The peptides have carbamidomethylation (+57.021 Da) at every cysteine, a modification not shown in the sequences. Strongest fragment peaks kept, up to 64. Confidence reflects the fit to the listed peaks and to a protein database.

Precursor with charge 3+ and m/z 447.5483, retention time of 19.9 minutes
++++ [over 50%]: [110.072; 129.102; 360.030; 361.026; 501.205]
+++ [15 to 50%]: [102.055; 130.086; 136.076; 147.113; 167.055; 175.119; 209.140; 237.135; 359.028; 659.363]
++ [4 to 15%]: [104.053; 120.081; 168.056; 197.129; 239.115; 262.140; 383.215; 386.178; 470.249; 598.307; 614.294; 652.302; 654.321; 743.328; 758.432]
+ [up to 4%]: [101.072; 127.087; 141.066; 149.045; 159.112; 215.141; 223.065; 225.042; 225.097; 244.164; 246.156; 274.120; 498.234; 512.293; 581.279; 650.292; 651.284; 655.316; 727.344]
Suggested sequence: RGGDDLEQSHAR
Chance of being right: 99%
Other possibilities: none found
Molecular formula: C52H85N21O21
Monoisotopic mass: 1339.6229 Da
Mass error: +0.1 ppm
Intensity explained: 34%
Backbone bonds with an ion: 8 of 11
Observed mass: 1339.623 Da
What each peak is:
* 101.072 = immonium Q
* 102.055 = immonium E
* 110.072 = immonium H
* 175.119 = y1
* 246.156 = y2
* 383.215 = y3
* 386.178 = b4
* 470.249 = y4
* 501.205 = b5
* 581.279 = y5-NH3
* 598.307 = y5
* 614.294 = b6
* 727.344 = y6
* 743.328 = b7

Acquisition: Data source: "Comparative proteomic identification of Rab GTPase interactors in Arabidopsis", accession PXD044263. Organism of origin: Arabidopsis thaliana. The digestion used trypsin. Acquired on Q Exactive.